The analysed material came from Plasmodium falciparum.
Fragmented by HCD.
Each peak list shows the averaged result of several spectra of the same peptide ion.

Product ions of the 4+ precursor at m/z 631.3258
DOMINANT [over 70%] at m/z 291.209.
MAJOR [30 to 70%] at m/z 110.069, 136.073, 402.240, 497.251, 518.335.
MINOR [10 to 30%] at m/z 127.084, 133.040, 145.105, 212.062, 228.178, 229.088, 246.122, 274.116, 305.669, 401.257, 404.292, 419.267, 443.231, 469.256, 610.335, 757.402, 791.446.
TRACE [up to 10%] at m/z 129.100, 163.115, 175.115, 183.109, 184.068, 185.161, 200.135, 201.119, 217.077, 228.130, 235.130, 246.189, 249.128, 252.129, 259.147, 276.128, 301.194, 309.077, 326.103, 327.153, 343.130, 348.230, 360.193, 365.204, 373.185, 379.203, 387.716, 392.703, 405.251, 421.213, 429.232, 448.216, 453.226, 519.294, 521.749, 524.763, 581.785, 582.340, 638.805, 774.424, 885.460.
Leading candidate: (itraq4)-NTHLFQYNNNNNLC(cam)LVQK(itraq4)
Certainty: 99%
Molecular formula: C104[13C]6H172N32[15N]2O32S | Protein: Putative E3 ubiquitin-protein ligase protein PFF1365c (PFF1365c, C6KTB7) | Position in protein: 9322-9339 | Species: Plasmodium falciparum
Fragment assignments: 110.069 H immonium; 133.040 C(cam) immonium; 136.073 Y immonium; 145.105 tag ion; 200.135 internal-NL-CO; 228.130 internal-NL; 229.088 internal-NN; 246.122 internal-LC(cam)-CO; 249.128 b3²⁺; 259.147 b1; 274.116 internal-LC(cam); 276.128 internal-FQ; 291.209 y1; 305.669 b4²⁺; 343.130 internal-NNN; 360.193 b2; 373.185 internal-C(cam)LV; 379.203 b5²⁺; 387.716 y5-NH3²⁺; 401.257 y2-H2O; 402.240 y2-NH3; 419.267 y2; 443.231 b6²⁺; 469.256 a3; 497.251 b3; 518.335 y3; 524.763 b7²⁺; 581.785 b8²⁺; 582.340 a4; 610.335 b4; 638.805 b9²⁺; 757.402 b5; 774.424 y5-NH3; 791.446 y5; 885.460 b6